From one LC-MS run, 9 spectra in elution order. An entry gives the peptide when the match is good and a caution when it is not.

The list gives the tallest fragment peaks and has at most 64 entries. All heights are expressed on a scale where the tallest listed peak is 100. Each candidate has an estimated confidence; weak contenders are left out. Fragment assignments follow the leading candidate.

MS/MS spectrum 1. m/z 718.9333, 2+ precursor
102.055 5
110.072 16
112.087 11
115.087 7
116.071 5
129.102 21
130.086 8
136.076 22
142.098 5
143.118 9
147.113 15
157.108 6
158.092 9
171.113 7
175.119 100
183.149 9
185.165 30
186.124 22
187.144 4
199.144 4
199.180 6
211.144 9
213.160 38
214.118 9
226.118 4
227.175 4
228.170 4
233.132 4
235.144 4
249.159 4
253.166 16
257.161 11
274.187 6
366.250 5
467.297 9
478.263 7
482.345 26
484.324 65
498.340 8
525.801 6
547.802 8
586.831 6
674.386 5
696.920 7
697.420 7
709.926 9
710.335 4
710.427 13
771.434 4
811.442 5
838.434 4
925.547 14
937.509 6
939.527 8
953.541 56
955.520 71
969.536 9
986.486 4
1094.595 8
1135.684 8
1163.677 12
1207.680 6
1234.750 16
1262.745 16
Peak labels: y1 +R (175.119), y2 +V (274.187), y4 +PL (484.324), y7 +GTE (771.434), y9 +PS (955.520), y9^2 (478.263), b2 +VL (213.160), b4 +IR (482.345), b9 (953.541), b10^2 +P (525.801), b11 +L (1163.677), b12 +V (1262.745), y1-18 (157.108), y1-17 (158.092), y2-17 (257.161), y4-17 (467.297), y9-18 (937.509), y10-17 (1094.595), y10-17^2 (547.802), y11-17 (1207.680), a2 (185.165), a9 (925.547), a11 (1135.684), a12 (1234.750), precursor-18^2 (709.926), int PL-28 (183.149), int LI-28 (199.180), int PL (211.144), int LI (227.175), imm. E (102.055), imm. R-17 (112.087), precursor-18^2 iso1 (710.427)
Interpretation: VLIRPSGTEPLVR
Conf.: confident
Precursor error: +0.7 ppm
Bond coverage: 7 of 12

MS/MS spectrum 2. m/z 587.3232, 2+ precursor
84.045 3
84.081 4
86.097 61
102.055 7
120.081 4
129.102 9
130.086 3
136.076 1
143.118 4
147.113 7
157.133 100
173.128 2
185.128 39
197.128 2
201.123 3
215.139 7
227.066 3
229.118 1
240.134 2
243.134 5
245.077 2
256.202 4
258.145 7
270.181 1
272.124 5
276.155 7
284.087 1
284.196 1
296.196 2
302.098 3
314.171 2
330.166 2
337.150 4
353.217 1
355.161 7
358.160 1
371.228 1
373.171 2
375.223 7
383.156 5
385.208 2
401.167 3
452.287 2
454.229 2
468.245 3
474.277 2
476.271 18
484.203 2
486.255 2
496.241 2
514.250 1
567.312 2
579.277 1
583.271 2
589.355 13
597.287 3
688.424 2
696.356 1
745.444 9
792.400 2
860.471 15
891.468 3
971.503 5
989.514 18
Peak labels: y1 +K (147.113), y2 +E (276.155), y3 +V (375.223), y4 +T (476.271), y5 +I (589.355), y6 +V (688.424), y7 +G (745.444), y8 +D (860.471), y9 +E (989.514), b2 +AL (185.128), b3 +E (314.171), y1-18 (129.102), y1-17 (130.086), y2-18 (258.145), y9-18 (971.503), y9-18^2 (486.255), a2 (157.133), int TV-28 (173.128), int IT-18 (197.128), int TV (201.123), int IT (215.139), int ED-18 (227.066), int VE (229.118), int LE (243.134), int ED (245.077), int GVI (270.181), int DGV (272.124), int EDG-18 (284.087), int EDG (302.098), int TVE (330.166), int LED (358.160), int GVIT (371.228), int DGVI (385.208), int EDGV (401.167), imm. E-18 (84.045), imm. K-17 (84.081), imm. L/I (86.097), imm. E (102.055)
Interpretation: ALEDGVITVEK
Conf.: confident
Precursor error: +2.5 ppm
Bond coverage: 9 of 10
Protein: Methyl-coenzyme M reductase subunit beta (mcrB, A0A842YLJ1)
Taxon: Methanothermobacter thermautotrophicus

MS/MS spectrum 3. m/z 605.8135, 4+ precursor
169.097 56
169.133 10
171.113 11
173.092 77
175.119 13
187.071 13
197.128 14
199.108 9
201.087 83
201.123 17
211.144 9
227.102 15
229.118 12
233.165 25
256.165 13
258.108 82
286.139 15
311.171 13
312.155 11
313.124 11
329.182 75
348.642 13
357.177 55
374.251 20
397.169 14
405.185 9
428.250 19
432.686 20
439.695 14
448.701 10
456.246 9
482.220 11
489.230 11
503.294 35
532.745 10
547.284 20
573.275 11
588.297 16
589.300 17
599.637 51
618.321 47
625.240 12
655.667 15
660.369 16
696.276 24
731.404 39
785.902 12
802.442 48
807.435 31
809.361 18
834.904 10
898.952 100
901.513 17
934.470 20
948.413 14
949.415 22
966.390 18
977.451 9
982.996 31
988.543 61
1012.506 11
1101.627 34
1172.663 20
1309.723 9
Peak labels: y3 +ARK (374.251), y4 +E (503.294), y5 +D (618.321), y6 +I (731.404), y7 +A (802.442), y8 +V (901.513), y9 +S (988.543), y10 +I (1101.627), y11 +A (1172.663), y12 +H (1309.723), y14^2 +TC(+57.02) (785.902), y16^2 +PE (898.952), y16^3 (599.637), y17^2 +A (934.470), y18^2 +P (982.996), y18^3 (655.667), b2 +AE (201.087), b3 +G (258.108), b4 +V (357.177), b5 +V (456.246), a2 (173.092), a4 (329.182), a5 (428.250), int PA (169.097), int VP-28 (169.133), int VA (171.113), int EG (187.071), int VP (197.128), int PE-28 (199.108), int IS (201.123), int PE (227.102), int ID (229.118), int GVV (256.165), int EGV (286.139), int C(+57.02)HAI (482.220), int PETC(+57.02)H (625.240), int PETC(+57.02)HA (696.276)
Interpretation: AEGVVPAPETC(+57.02)HAISVAIDEARK
Conf.: confident
Precursor error: +3.4 ppm
Bond coverage: 17 of 22
Protein: Tryptophan synthase beta chain 2 (trpB2, O27520)
Taxon: Methanothermobacter thermautotrophicus

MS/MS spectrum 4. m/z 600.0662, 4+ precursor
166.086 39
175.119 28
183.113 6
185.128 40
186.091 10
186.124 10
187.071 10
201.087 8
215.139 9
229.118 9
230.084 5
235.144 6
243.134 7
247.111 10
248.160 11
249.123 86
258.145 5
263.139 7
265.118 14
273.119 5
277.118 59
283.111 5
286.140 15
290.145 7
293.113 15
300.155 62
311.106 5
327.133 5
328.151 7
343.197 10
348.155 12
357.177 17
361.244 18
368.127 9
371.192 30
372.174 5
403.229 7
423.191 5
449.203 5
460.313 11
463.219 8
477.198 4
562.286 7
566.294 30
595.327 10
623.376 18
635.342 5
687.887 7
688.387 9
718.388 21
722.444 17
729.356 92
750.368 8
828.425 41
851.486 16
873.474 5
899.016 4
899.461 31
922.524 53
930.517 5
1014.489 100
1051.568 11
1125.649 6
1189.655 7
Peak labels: y3 +M(+15.99)EK (423.191), y5 +VI (635.342), y6 +D (750.368), y10 (1189.655), y10^2 (595.327), y12^2 +GK (687.887), y15^2 +EEI (873.474), b2 +VM(+15.99) (247.111), y2-18 (258.145), y10-64 (1125.649), b2-64 (183.113), y12^2 iso1 (688.387)
Interpretation: VM(+15.99)YELEEIGKPTLKDVIM(+15.99)EK
Conf.: fairly confident
Precursor error: +5.8 ppm
Bond coverage: 7 of 19
Protein: CobW/HypB/UreG nucleotide-binding domain-containing protein (COPRO5265_1089, B5Y9F3)
Taxon: Coprothermobacter proteolyticus
Probably mixed in: FEAEVYVLTK, charge 2, m/z 599.82; its peaks: y2 (248.160), b2 (277.118), b3 (348.155), y3 (361.244), y4 (460.313), b4 (477.198), y5 (623.376), y6 (722.444), y7 (851.486), y8 (922.524), y9 (1051.568)

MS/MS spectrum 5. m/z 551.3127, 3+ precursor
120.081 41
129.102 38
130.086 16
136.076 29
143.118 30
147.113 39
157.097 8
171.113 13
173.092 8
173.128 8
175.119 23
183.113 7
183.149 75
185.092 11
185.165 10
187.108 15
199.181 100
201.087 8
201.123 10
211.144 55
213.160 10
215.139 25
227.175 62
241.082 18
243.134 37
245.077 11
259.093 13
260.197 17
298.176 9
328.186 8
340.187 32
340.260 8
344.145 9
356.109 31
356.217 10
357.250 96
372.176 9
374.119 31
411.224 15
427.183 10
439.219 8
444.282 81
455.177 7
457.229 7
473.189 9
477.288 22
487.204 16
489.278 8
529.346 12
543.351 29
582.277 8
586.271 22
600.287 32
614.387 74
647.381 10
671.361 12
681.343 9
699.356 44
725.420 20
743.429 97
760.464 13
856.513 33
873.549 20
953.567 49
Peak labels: y1 +K (147.113), y2 +L (260.197), y3 +P (357.250), y4 +S (444.282), y5 +V (543.351), y6 +A (614.387), y7 +E (743.429), y8 +L (856.513), y9 +P (953.567), y9^2 (477.288), b2 +LL (227.175), b3 +E (356.217), b5 +ED (600.287), b6 +V (699.356), y1-18 (129.102), y1-17 (130.086), y7-18 (725.420), b5-18 (582.277), b6-18 (681.343), a2 (199.181), a6 (671.361), int AV-28 (143.118), int SP-28 (157.097), int AV (171.113), int EA-28 (173.092), int PL-28 (183.149), int SP (185.092), int VS (187.108), int EA (201.087), int PL (211.144), int LE-28 (215.139), int EE-18 (241.082), int LE (243.134), int ED (245.077), int EE (259.093), int SPL (298.176), int PLE (340.187), int EDV (344.145), int EED-18 (356.109), int LEE (372.176), int EED (374.119), int PLEA (411.224), int EEDV (473.189), int LEED (487.204)
Interpretation: LLEEDVPLEAVSPLK
Conf.: confident
Precursor error: +5.0 ppm
Bond coverage: 12 of 14
Protein: Methyl-coenzyme M reductase II subunit beta (mrtB, P21111)
Taxon: Methanothermobacter thermautotrophicus

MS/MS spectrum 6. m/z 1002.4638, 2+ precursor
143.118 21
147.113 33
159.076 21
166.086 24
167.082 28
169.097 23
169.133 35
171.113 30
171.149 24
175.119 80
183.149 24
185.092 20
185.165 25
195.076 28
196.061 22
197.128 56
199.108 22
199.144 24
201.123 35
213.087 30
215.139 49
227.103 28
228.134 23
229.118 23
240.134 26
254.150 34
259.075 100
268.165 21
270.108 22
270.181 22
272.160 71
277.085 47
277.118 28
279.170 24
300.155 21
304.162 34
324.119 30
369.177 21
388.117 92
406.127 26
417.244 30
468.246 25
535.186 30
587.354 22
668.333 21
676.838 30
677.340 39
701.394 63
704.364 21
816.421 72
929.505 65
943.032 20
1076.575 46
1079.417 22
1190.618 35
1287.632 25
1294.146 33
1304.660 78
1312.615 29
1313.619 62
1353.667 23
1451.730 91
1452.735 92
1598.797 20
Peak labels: y1 +R (175.119), y2 +E (304.162), y3 +I (417.244), y5 +GL (587.354), y6 +N (701.394), y7 +D (816.421), y8 +I (929.505), y9 +F (1076.575), y10 +N (1190.618), y11 +N (1304.660), y12 +F (1451.730), y13 +F (1598.797), b2 +EM(+15.99) (277.085), b3 +E (406.127), y11-17 (1287.632), b2-64 (213.087), b2-18 (259.075), b3-18 (388.117), b4-18 (535.186), int GL-28 (143.118), int GL (171.113), int ID-28 (201.123), int ID (229.118), int EF (277.118), y12 iso1 (1452.735)
Interpretation: EM(+15.99)EFFNNFIDNGLIER
Conf.: confident
Precursor error: +1.8 ppm
Bond coverage: 13 of 15
Protein: Asparagine--tRNA ligase (asnS, L7VIQ9)
Taxon: Thermoclostridium stercorarium

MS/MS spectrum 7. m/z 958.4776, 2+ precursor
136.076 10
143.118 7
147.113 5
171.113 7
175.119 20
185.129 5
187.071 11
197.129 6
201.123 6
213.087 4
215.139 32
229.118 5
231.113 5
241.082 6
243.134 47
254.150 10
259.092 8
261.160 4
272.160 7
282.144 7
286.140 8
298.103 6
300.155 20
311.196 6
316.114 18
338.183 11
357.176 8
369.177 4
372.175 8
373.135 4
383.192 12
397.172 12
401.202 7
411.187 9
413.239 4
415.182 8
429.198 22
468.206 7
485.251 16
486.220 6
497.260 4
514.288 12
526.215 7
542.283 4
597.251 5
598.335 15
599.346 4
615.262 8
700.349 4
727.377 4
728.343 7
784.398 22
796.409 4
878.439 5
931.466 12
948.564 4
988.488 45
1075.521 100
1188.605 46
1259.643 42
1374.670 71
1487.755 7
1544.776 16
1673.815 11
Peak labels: y1 +R (175.119), y2 +Y (338.183), y3 +F (485.251), y4 +I (598.335), y5 +E (727.377), y6 +G (784.398), y7 +F (931.466), y8 +G (988.488), y9 +S (1075.521), y10 +L (1188.605), y11 +A (1259.643), y12 +D (1374.670), y13 +I (1487.755), y14 +G (1544.776), y15 +E (1673.815), b2 +IE (243.134), b3 +E (372.175), b4 +G (429.198), b5 +I (542.283), b7 +DA (728.343), b4-18 (411.187), a2 (215.139), a4 (401.202), a5 (514.288), a7 (700.349), int GI-28 (143.118), int GI (171.113), int AL (185.129), int EG (187.071), int LS (201.123), int ID (229.118), int EE-18 (241.082), int ALS-18 (254.150), int EE (259.092), int IF (261.160), int ALS (272.160), int EGI-18 (282.144), int GID (286.140), int EEG-18 (298.103), int EGI (300.155), int EEG (316.114), int GIDA (357.176), int IDAL (413.239), int EGID (415.182), imm. Y (136.076)
Interpretation: IEEGIDALSGFGEIFYR
Conf.: confident
Precursor error: +2.2 ppm
Bond coverage: 15 of 16
Protein: Propionyl-CoA carboxylase beta chain (pccB, L7VJ44)
Taxon: Thermoclostridium stercorarium

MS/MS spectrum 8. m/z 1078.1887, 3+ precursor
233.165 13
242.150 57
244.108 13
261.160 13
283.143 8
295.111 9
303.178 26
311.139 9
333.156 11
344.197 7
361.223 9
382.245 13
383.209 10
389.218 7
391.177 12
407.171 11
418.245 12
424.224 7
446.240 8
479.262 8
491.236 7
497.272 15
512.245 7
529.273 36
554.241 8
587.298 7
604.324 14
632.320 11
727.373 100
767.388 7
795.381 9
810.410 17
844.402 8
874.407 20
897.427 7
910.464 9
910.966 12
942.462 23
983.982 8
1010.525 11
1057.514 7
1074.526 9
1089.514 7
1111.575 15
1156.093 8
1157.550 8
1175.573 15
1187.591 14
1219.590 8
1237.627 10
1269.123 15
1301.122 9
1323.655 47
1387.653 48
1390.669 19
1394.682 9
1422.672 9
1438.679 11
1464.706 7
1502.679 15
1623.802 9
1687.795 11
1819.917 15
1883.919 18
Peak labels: y2 +QR (303.178), y4 +PE (529.273), y6 +PT (727.373), y7 +M(+15.99) (874.407), y9 +SL (1074.526), y10 +T (1175.573), y12 +PD (1387.653), y13 +D (1502.679), y15 +GK (1687.795), y15^2 (844.402), y17 +PV (1883.919), y19^2 +FM(+15.99) (1089.514), y21^2 +FL (1219.590), y22^2 +Y (1301.122), y24^2 +GW (1422.672), b3 +GAL (242.150), b4 +F (389.218), b5 +G (446.240), b6 +W (632.320), b7 +Y (795.381), y4-17 (512.245), y7-64 (810.410), y9-64 (1010.525), y10-64 (1111.575), y12-64 (1323.655), y13-64 (1438.679), y15-64 (1623.802), y17-64 (1819.917), y19-64^2 (1057.514), y21-64^2 (1187.591), y22-64^2 (1269.123), y24-64^2 (1390.669), a4 (361.223), a5 (418.245), a6 (604.324), a7 (767.388), int LF-28 (233.165), int GW (244.108), int LF (261.160), int YF-28 (283.143), int FM(+15.99) (295.111), int YF (311.139), int PVGK (382.245), int FGW (391.177), int GWY (407.171), int YFL (424.224), int PVGKD (497.272), int FGWY (554.241)
Interpretation: GALFGWYFLFM(+15.99)PVGKDPDTSLM(+15.99)PTPEQR
Conf.: confident
Precursor error: +1.0 ppm
Bond coverage: 16 of 27
Protein: Fe-S oxidoreductase (COPRO5265_1239, B5Y9U8)
Taxon: Coprothermobacter proteolyticus

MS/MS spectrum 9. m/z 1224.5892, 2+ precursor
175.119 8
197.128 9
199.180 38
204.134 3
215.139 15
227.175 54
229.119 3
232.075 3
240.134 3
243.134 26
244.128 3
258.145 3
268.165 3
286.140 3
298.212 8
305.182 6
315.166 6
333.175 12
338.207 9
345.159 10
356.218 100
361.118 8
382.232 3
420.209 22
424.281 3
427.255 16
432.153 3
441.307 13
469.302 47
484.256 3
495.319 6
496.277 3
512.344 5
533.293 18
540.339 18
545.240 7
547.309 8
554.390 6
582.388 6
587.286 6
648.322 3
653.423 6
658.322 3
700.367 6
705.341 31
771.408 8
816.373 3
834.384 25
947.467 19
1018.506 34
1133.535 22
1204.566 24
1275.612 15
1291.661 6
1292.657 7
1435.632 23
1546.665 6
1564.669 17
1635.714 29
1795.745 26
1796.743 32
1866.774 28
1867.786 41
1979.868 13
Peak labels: y3 +GEK (333.175), y4 +S (420.209), y5 +L (533.293), y6 +D (648.322), y7 +G (705.341), y8 +E (834.384), y9 +L (947.467), y10 +A (1018.506), y11 +D (1133.535), y12 +A (1204.566), y13 +A (1275.612), y14 +C(+57.02) (1435.632), y15 +E (1564.669), y16 +A (1635.714), y17 +C(+57.02) (1795.745), y18 +A (1866.774), y19 +L (1979.868), b2 +LI (227.175), b3 +E (356.218), b4 +L (469.302), b5 +L (582.388), b6 +A (653.423), y2-18 (258.145), y3-18 (315.166), y8-18 (816.373), y15-18 (1546.665), b3-18 (338.207), a2 (199.180), a4 (441.307), a5 (554.390), int IE-28 (215.139), int DL (229.119), int AC(+57.02) (232.075), int IE (243.134), int GDL (286.140), int LLA (298.212), int LAC(+57.02) (345.159), int C(+57.02)AE (361.118), int ELLA (427.255), int AC(+57.02)AE (432.153), y17 iso1 (1796.743), y18 iso1 (1867.786)
Interpretation: LIELLAC(+57.02)AEC(+57.02)AADALEGDLSGEK
Conf.: tentative
Other possibilities: LIEILAC(+57.02)AEC(+57.02)AADALEGDLSGEK (tentative)

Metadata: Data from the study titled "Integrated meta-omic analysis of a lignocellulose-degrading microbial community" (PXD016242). Sample conditions: organism: SEM1b microbial consortium (Ruminiclostridium thermocellum, Coprothermobacter proteolyticus, Methanothermobacter thermautotrophicus and others); material: cells from culture; medium: spruce cellulose medium; time: 23 h. Cleaved with trypsin. Mass spectrometer: Q Exactive. Fragmentation method: HCD.